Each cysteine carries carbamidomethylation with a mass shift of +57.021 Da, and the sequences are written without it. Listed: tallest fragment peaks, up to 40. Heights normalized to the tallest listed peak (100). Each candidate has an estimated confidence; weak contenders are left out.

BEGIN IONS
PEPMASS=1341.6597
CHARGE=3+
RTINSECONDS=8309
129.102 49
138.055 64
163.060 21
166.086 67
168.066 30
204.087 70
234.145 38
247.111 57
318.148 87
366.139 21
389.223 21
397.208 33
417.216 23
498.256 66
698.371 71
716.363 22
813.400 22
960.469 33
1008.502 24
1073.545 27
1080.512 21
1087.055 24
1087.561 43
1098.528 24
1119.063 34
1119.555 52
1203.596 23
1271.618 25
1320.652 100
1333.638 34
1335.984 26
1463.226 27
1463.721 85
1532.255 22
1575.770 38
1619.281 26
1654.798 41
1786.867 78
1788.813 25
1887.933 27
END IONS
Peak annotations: 318.15 -> b3+; 1463.72 -> y26++ 13C; 1786.87 -> y15+; 698.37 -> y6+; 498.26 -> y4+; 247.11 -> b2+; 1119.56 -> b22++ 13C; 129.10 -> y1-H2O+; 1654.80 -> b31-NH3++; 234.15 -> y2+; 1119.06 -> b22++; 1333.64 -> y11+; 397.21 -> y3+; 960.47 -> y8+; 1073.55 -> y9+; 1463.23 -> y26++; 1335.98 -> prec-NH3+++; 1008.50 -> y17++; 1098.53 -> b11+; 417.22 -> b4+; 813.40 -> y7+; 716.36 -> b7+; 1532.26 -> b29++; 1080.51 -> b11-H2O+; 389.22 -> a4+
Proposed sequence: VM[Oxidation]AVDALASSHPLSSPADEIKTPDQIMELFDSITYSK
How sure: 0.90
Mass error: +0.8 ppm | Share of listed intensity explained: 63% | Bonds covered: 15 of 36 | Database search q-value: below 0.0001 | Protein: Aminopeptidase N (Anpep, P97449) | Protein positions: 442-478 | Order not fixed by the main ion series: V1-M2, D5-L7, A8-H11, P12-I20, K21-T22, P23-I26, M27-E28, S32-I33, S36-K37

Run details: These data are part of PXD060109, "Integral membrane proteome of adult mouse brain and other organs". Source species: Mus musculus. The peptides result from digestion with trypsin.